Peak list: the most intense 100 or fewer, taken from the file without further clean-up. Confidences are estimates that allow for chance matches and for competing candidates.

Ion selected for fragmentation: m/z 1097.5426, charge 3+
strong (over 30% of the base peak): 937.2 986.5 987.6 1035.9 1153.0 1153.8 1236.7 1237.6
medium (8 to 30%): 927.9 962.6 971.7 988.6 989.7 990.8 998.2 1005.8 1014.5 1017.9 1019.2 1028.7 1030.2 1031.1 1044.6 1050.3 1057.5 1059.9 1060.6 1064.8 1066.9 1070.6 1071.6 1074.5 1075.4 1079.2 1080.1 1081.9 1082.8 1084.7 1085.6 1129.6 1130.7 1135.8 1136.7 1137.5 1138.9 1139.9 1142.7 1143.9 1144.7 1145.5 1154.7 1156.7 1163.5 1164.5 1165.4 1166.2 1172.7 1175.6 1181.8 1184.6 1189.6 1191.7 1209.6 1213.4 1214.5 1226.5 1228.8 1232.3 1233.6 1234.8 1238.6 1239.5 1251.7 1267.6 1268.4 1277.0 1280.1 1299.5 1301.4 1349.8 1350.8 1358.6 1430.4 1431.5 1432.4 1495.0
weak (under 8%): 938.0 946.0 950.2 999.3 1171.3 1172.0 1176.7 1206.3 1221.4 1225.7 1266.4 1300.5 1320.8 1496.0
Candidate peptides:
1) ADNKFNKEQQN(+0.98)AFYEILHLPNLTEEQR, 30%
2) ADNKFNKEQQNAFYEILHLPN(+0.98)LTEEQR, 5%
3) ADNKFN(+0.98)KEQQNAFYEILHLPNLTEEQR, 5%
4) ADNKFNKEQQ(+0.98)NAFYEILHLPNLTEEQR, 5%
Annotation, taking the likeliest candidate: y(8) (986.5); y(10) (1236.7); y(11) (1349.8); y(17) 2+ (1044.6); y(19) 2+ (1172.7); y(21) 2+ (1301.4); y(25) 3+ (1035.9); b(16) 2+ (971.7); b(19) 2+ (1153.0); b(24) 2+ (1430.4); b(25) 2+ (1495.0); y(8) 13C (987.6); y(10) 13C (1237.6); y(11) 13C (1350.8)

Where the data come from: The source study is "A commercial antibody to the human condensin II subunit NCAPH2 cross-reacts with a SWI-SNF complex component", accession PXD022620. Source species: Homo sapiens. Conditions of this sample: extract: on-bead tryptic digest of immunoprecipitate; method: Orbitrap Fusion Lumos, 50 cm C18 column. Digestion was done with trypsin. Precursor fragmentation: CID. Fragment masses are of low resolution, good to about 0.5 m/z.